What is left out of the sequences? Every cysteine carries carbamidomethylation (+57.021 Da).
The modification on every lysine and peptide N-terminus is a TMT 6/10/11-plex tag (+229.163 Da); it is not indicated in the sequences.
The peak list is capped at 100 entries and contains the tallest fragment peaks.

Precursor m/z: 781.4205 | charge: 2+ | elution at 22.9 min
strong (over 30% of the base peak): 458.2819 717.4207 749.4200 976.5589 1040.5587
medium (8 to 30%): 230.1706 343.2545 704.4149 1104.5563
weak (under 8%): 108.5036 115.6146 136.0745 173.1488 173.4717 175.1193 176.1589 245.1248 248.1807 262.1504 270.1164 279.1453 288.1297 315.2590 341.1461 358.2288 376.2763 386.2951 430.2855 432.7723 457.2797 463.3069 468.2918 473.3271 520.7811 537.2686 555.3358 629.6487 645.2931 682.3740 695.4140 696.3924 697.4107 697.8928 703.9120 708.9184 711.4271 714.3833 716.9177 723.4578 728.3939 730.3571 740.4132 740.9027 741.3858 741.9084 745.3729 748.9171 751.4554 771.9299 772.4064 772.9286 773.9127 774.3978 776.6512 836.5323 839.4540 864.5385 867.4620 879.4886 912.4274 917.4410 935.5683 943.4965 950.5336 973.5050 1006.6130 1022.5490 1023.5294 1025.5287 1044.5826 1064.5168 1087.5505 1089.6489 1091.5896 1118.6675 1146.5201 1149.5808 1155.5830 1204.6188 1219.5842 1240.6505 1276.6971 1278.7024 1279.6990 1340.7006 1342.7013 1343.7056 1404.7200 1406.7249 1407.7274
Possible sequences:
  LDPPVLAAM(ox)M(ox)SR (confidence 99%)
PTMs: oxidation on M9 and oxidation on M10
Theoretical neutral mass: 1560.8207 Da
Bonds covered: 9 of 11
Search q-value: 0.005
From protein: EF-hand domain-containing protein (CHLRE_03g200050v5, A8IXR0)
Neutral mass: 1560.826 Da
Stretches of unproven order: P4-V5
Peak annotations: {"y_1+": 175.12, "cleaved tag": 230.17, "y_2-NH3+": 245.12, "y_2+": 262.15, "a_1+": 315.26, "b_1+": 343.25, "a_2+": 430.29, "b_2+": 458.28, "b_3+": 555.34, "a_5+": 723.46, "p-CH4SO++": 749.42, "b_5+": 751.46, "p-H2O++": 772.41, "b_6+": 864.54, "b_7+": 935.57, "b_8+": 1006.61, "y_10-CH4SO+": 1040.56, "b_9-CH4SO+": 1089.65, "y_10+": 1104.56, "y_11-CH4SO+": 1155.58, "y_11+": 1219.58}

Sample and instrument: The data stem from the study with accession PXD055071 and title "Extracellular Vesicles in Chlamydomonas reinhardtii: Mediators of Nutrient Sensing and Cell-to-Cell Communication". Sample: Chlamydomonas reinhardtii. Sample conditions: material: extracellular vesicles from culture medium. Digested with trypsin. The instrument in this experiment was Orbitrap Fusion; ions were fragmented by HCD.